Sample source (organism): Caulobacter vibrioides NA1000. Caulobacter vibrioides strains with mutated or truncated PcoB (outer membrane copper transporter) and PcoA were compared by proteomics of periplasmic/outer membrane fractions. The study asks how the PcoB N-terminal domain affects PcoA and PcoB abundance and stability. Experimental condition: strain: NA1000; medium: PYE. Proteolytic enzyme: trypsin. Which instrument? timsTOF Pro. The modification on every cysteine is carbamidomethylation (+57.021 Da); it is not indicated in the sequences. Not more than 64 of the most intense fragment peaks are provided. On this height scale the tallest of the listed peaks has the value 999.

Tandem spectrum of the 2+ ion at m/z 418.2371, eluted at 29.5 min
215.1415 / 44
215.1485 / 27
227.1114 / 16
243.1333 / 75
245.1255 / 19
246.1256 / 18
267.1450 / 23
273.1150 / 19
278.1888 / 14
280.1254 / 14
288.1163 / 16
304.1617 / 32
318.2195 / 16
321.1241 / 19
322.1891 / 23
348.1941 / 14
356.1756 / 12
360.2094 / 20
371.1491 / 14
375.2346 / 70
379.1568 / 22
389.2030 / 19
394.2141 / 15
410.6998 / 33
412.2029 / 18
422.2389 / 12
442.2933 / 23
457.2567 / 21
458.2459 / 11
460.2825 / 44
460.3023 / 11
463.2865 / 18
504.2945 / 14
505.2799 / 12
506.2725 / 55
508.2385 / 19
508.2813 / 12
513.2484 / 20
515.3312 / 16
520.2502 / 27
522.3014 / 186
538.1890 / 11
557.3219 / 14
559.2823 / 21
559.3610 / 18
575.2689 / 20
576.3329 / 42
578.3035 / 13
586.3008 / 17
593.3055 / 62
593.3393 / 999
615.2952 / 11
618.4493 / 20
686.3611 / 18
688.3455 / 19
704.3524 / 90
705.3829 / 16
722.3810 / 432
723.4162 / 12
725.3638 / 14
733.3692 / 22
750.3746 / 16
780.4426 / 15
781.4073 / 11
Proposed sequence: LEAFLSR
Confidence in the match: high, 99%
Modified residues: none; Calculated mass: 834.4600 Da; Precursor error: -0.4 ppm; Intensity explained: 61%; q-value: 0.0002; Observed mass: 834.460 Da; Residues whose order the peaks leave open: L5-R7
Fragment assignments: 215.1415 is a2, 243.1333 is b2, 245.1255 is y2-NH3, 375.2346 is y3, 504.2945 is y4-H2O, 505.2799 is y4-NH3, 522.3014 is y4, 593.3393 is y5, 722.3810 is y6